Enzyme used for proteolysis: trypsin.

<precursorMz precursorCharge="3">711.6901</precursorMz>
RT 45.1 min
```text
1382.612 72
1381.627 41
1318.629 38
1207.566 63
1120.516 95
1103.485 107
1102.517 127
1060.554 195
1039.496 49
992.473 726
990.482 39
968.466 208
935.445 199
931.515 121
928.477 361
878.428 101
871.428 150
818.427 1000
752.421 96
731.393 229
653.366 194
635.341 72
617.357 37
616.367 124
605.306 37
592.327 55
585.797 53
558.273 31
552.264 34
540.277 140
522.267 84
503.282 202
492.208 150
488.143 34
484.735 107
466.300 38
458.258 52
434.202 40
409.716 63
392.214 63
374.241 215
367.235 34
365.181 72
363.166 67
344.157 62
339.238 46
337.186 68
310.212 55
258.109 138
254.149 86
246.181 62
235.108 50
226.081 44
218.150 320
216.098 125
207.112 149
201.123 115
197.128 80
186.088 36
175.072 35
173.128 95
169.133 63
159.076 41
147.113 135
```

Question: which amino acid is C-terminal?
The residue is lysine (K).

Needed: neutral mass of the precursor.
Evaluating 3 × (m/z − 1.00728) gives 2132.048 Da.

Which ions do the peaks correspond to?
147.113  y1
218.150  y2
374.241  y4
503.282  y5
616.367  y6
731.393  y7
878.428  y8
935.445  y9
992.473  y10
1120.516  y11
1207.566  y12
1381.627  y14
159.076  b2
344.157  b4
540.277  b6
653.366  b7
752.421  b8
201.123  y2-NH3
928.477  y10-CH4SO
1102.517  y11-H2O
552.264  y11-NH3 2+
522.267  b6-H2O
169.133  internal PV-CO
175.072  internal SS
186.088  internal QG
197.128  internal PV
216.098  internal SQ
254.149  internal GPV
310.212  internal PVI
367.235  internal GPVI

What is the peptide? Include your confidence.
ASQGPVIVSSSQGGM[Oxidation]DIEGVAK
Chance of being right: 0.99

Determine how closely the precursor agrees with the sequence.
theoretical_mz=711.6879; error=+3.1 ppm.

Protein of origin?
Succinate--CoA ligase [ADP-forming] subunit beta, mitochondrial (SMACR_00014, A0A8S8ZFW9), residues 160 to 181.